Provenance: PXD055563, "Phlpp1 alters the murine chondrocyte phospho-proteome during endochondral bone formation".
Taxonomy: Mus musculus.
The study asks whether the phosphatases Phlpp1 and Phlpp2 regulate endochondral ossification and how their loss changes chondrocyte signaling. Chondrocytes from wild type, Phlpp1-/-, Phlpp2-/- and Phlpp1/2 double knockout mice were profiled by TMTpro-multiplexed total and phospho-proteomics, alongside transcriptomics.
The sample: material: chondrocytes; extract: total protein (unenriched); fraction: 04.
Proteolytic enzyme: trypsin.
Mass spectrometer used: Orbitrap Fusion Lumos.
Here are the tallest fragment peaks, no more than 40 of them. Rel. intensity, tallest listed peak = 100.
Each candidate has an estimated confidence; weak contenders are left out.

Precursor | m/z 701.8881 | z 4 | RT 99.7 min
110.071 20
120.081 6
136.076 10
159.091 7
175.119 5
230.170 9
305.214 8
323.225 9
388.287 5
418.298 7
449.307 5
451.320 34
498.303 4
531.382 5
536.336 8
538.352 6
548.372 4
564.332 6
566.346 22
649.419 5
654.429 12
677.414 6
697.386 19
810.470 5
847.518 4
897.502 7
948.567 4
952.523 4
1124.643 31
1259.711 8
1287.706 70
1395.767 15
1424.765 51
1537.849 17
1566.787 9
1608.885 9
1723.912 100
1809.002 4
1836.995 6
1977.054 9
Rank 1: [TMTpro]-EK[TMTpro]EEYHLADLASLMDK[TMTpro] (0.99)
Modifications: a TMTpro tag on the N-terminus, a TMTpro tag on K2 and a TMTpro tag on K16
Molecular formula: C106[13C]21H205N23[15N]6O38S
Calculated mass: 2803.5248 Da
Error: -0.5 ppm
Matched intensity: 76%
Cleavages seen: 13 of 15
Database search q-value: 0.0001
Protein match: Small ribosomal subunit protein mS27 (Mrps27, Q8BK72)
Organism: Mus musculus
Stretches of unproven order: E1-E3
Interpreted peaks:
110.071 20 imm. H
120.081 6 ?
136.076 10 imm. Y
159.091 7 ?
175.119 5 ?
230.170 9 ?
305.214 8 whole tag
323.225 9 ?
388.287 5 ?
418.298 7 ?
449.307 5 ?
451.320 34 y1
498.303 4 b3 2+
531.382 5 ?
536.336 8 ?
538.352 6 ?
548.372 4 ?
564.332 6 ?
566.346 22 y2
649.419 5 ?
654.429 12 ?
677.414 6 ?
697.386 19 y3
810.470 5 y4
847.518 4 ?
897.502 7 y5
948.567 4 ?
952.523 4 ?
1124.643 31 b4
1259.711 8 a5
1287.706 70 b5
1395.767 15 ?
1424.765 51 b6
1537.849 17 b7
1566.787 9 ?
1608.885 9 b8
1723.912 100 b9
1809.002 4 a10
1836.995 6 b10
1977.054 9 b12-H2O